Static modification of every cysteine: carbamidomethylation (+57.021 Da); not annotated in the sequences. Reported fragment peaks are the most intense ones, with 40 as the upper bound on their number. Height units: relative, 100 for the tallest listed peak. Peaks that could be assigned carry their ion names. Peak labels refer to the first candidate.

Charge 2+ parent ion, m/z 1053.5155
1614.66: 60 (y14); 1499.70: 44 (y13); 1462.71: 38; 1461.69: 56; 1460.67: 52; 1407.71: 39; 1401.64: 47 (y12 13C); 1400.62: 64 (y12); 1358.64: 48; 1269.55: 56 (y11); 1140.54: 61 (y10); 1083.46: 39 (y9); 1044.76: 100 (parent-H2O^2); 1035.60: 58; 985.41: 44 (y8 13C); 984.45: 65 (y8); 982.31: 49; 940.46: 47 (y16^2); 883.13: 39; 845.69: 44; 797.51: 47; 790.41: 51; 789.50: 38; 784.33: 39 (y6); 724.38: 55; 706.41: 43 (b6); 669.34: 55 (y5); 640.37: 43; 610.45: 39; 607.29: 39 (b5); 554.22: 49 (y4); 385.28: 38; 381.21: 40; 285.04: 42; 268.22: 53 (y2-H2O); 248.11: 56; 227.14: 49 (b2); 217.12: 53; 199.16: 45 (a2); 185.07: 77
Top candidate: IIEK[Label:13C(6)15N(2)]DVMEGVTVDDHMMK[Label:13C(6)15N(2)], 99%
Modified residues: a heavy SILAC label on K4 and a heavy SILAC label on K18 | Monoisotopic mass: 2105.0178 Da | Error: -0.6 ppm | Matched intensity: 50% | Taxon: Homo sapiens | Observed mass: 2105.016 Da

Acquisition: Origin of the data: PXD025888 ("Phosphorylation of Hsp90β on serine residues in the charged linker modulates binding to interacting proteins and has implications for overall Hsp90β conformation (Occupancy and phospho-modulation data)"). organism=Homo sapiens. Analysis was carried out on Orbitrap Fusion. Expect fragment mass errors of up to 0.5 m/z.